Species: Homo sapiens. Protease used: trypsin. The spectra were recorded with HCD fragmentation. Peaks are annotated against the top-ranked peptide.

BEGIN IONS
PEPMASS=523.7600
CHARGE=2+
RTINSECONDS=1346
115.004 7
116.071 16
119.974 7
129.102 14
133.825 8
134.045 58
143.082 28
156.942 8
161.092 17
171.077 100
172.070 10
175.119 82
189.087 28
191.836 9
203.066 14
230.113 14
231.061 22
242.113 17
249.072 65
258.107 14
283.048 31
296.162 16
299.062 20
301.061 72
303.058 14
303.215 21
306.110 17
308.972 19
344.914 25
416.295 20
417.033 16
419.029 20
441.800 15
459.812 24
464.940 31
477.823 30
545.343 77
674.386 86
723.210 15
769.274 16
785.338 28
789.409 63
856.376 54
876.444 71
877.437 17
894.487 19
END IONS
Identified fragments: 175.119 y1 +R, 303.215 y2 +K, 416.295 y3 +I, 545.343 y4 +E, 674.386 y5 +E, 789.409 y6 +D, 876.444 y7 +S, 171.077 b2 +[Acetyl]-GA, 258.107 b3 +S, 143.082 a2, 230.113 a3, 203.066 internal SD
Top hit: [Acetyl]-GASDEEIKR (prob. 99%)
Modifications: acetylation on the N-terminus | Molecular formula: C42H71N13O18 | Calculated monoisotopic mass: 1045.5040 Da | Error: +1.4 ppm | Bonds covered: 7 of 8 | Precursor neutral mass: 1045.505 Da | Order not shown by the fragments: G1-A2